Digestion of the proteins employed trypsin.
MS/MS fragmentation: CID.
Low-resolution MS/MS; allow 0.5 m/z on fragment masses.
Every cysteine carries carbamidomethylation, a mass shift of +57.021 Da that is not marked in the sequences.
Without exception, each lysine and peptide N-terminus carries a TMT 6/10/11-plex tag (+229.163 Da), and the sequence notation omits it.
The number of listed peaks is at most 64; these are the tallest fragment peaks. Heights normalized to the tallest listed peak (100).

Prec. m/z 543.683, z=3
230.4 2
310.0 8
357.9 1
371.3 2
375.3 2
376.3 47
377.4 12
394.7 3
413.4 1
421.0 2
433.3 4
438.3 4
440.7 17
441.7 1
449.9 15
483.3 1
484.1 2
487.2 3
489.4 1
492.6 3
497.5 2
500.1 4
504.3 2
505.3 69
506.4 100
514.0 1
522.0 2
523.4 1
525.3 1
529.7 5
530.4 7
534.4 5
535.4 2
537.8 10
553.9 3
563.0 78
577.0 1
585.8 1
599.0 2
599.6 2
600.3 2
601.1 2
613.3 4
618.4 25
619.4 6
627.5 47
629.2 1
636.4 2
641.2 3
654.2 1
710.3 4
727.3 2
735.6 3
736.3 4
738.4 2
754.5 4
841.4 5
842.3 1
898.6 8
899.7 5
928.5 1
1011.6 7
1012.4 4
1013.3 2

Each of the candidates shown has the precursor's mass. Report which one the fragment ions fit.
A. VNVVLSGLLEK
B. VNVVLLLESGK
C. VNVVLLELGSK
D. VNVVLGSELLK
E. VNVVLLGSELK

A - VNVVLSGLLEK.

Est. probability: 99%
Annotation: {"376.3": "y1", "377.4": "y1 iso1", "394.7": "y5++", "438.3": "y6++", "440.7": "b7-H2O++", "449.9": "b7++", "487.2": "y2-H2O", "505.3": "y2", "506.4": "b8++", "537.8": "precursor-H2O+++", "553.9": "b9-H2O++", "563.0": "b9++", "618.4": "y3", "619.4": "y3 iso1", "627.5": "b10++", "641.2": "b4", "754.5": "b5", "841.4": "b6", "842.3": "b6 iso1", "898.6": "b7", "899.7": "b7 iso1", "1011.6": "b8", "1012.4": "b8 iso1"}